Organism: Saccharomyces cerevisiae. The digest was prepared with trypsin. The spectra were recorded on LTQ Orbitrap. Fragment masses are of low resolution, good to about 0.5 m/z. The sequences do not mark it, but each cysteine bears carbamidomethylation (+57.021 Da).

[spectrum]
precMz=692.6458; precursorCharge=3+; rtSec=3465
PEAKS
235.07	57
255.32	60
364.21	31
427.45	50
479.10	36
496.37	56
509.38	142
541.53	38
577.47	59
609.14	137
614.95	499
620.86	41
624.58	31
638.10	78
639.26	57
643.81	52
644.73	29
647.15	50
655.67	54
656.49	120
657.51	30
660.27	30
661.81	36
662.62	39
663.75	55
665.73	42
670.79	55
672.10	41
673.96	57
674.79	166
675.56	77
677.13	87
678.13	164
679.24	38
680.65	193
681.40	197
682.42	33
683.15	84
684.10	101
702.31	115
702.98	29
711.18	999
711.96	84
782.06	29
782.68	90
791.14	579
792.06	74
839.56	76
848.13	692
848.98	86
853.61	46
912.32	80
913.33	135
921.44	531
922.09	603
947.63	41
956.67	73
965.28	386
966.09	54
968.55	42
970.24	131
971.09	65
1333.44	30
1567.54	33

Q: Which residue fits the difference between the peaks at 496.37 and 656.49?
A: A difference of 160.12 is observed; it matches cysteine (C) with carbamidomethylation, residue mass 160.03.

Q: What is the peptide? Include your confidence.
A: FSFNCPNQIDNDDPHKK (confidence 0.99)

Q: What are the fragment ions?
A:
| m/z | ion |
|---|---|
| 711.18 | y12^2+ |
| 848.13 | y14^2+ |
| 791.14 | y13^2+ |
| 921.44 | y15^2+ |
| 614.95 | y15^3+ |
| 965.28 | y16^2+ or b16^2+ |
| 509.38 | y4 |
| 656.49 | b5 |
| 702.31 | y12-NH3^2+ or y12-H2O^2+ |
| 782.68 | y13-NH3^2+ |
| 255.32 | y4^2+ |
| 235.07 | b2 |
| 496.37 | b4 |
| 427.45 | y7^2+ |
| 853.61 | y7 |
| 968.55 | y8 |
| 662.62 | y11^2+ |
| 541.53 | y9^2+ |
| 479.10 | b4-NH3 |
| 1567.54 | b13 |
| 364.21 | b3-H2O |
| 657.51 | b5 M+1 |
| 660.27 | b11-H2O^2+ |

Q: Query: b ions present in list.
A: b2, b4, b5 and b13.

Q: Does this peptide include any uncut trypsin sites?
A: 1; cleavage was missed after K16.

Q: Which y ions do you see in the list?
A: y4, y7, y8, y9, y11, y12, y13, y14 and y15.

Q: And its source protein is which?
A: Putative glycosyltransferase HOC1 (HOC1, P47124), residues 359 to 375.